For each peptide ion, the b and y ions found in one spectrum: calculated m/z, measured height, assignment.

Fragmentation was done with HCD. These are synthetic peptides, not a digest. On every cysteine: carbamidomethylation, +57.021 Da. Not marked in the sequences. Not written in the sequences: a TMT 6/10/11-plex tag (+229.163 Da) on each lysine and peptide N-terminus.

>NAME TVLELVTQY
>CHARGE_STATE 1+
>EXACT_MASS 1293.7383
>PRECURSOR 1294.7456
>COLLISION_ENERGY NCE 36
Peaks
331.218 | 23 b1
430.286 | 37 b2
543.370 | 33 b3
672.413 | 100 b4
785.497 | 53 b5
884.565 | 18 b6
985.613 | 4 b7

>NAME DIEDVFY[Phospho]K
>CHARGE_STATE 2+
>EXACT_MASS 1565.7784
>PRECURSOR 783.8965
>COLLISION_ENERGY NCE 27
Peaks
345.197 | 45 b1
376.276 | 28 y1
458.281 | 26 b2
587.324 | 38 b3
619.305 | 16 y2
702.351 | 100 b4
766.374 | 45 y3
801.419 | 39 b5
865.442 | 82 y4
948.488 | 11 b6
980.469 | 25 y5
1109.512 | 11 y6
1191.517 | 8 b7
1222.596 | 22 y7

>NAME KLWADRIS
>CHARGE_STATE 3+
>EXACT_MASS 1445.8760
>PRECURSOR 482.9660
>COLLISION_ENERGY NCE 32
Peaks
106.050 | 12 y1
219.134 | 7 y2
294.218 | 35 b1++
350.760 | 32 b2++
375.235 | 54 y3
443.799 | 37 b3++
479.318 | 31 b4++
490.262 | 4 y4
536.831 | 100 b5++
561.299 | 18 y5
587.428 | 1 b1
614.882 | 4 b6++
747.378 | 15 y6
860.462 | 12 y7

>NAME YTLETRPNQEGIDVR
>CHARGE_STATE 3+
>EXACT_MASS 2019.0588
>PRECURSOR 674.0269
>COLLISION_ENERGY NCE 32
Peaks
175.119 | 5 y1
274.187 | 74 y2
393.234 | 2 b1
497.282 | 3 b6++
559.320 | 2 y5
607.365 | 2 b3
642.836 | 11 y11++
731.380 | 3 b10++
736.408 | 9 b4
759.891 | 2 b11++
814.424 | 2 y14++
816.421 | 3 y7
873.947 | 100 b13++
923.481 | 3 b14++
1027.517 | 3 y9

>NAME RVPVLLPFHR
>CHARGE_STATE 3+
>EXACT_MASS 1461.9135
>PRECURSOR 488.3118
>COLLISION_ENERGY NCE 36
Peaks
175.119 | 100 y1
193.639 | 19 b1++
243.174 | 3 b2++
278.653 | 23 y4++
291.700 | 5 b3++
312.178 | 7 y2
341.234 | 24 b4++
386.271 | 8 b1
397.776 | 38 b5++
454.318 | 32 b6++
459.246 | 10 y3
502.845 | 16 b7++
556.299 | 93 y4
576.379 | 18 b8++
644.908 | 13 b9++
669.383 | 17 y5
681.461 | 11 b4
782.467 | 18 y6
794.545 | 17 b5
907.629 | 12 b6
978.588 | 8 y8
1077.657 | 4 y9
1151.750 | 8 b8

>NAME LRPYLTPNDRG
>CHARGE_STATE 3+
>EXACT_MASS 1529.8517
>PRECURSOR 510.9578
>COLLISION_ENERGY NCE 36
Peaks
232.140 | 77 y2
250.181 | 28 b2++
279.635 | 33 y5++
330.159 | 4 y6++
343.254 | 9 b1
347.167 | 4 y3
380.239 | 5 b4++
436.781 | 17 b5++
461.210 | 13 y4
487.305 | 51 b6++
499.355 | 9 b2
535.832 | 5 b7++
558.263 | 100 y5
592.853 | 33 b8++
650.367 | 85 b9++
659.311 | 29 y6
772.395 | 14 y7
935.458 | 5 y8
973.603 | 5 b6
1032.511 | 24 y9

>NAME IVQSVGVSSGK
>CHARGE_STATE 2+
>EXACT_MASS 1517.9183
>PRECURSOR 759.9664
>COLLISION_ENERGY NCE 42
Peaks
343.254 | 100 b1
376.276 | 16 y1
433.297 | 21 y2
442.323 | 51 b2
520.329 | 19 y3
570.381 | 37 b3
607.361 | 32 y4
657.413 | 27 b4
706.430 | 7 y5
756.482 | 8 b5
763.451 | 31 y6
813.503 | 18 b6
862.520 | 8 y7
912.572 | 6 b7
949.552 | 14 y8
999.604 | 3 b8
1077.610 | 5 y9
1176.679 | 7 y10

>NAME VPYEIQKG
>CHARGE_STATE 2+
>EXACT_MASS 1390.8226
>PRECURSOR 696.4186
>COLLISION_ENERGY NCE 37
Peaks
329.239 | 100 b1
426.291 | 2 b2
433.297 | 19 y2
532.303 | 6 y7++
561.356 | 24 y3
589.355 | 3 b3
658.903 | 2 b7++
674.440 | 17 y4
718.397 | 9 b4
803.482 | 11 y5
831.481 | 4 b5
959.540 | 3 b6
966.546 | 6 y6
1063.599 | 72 y7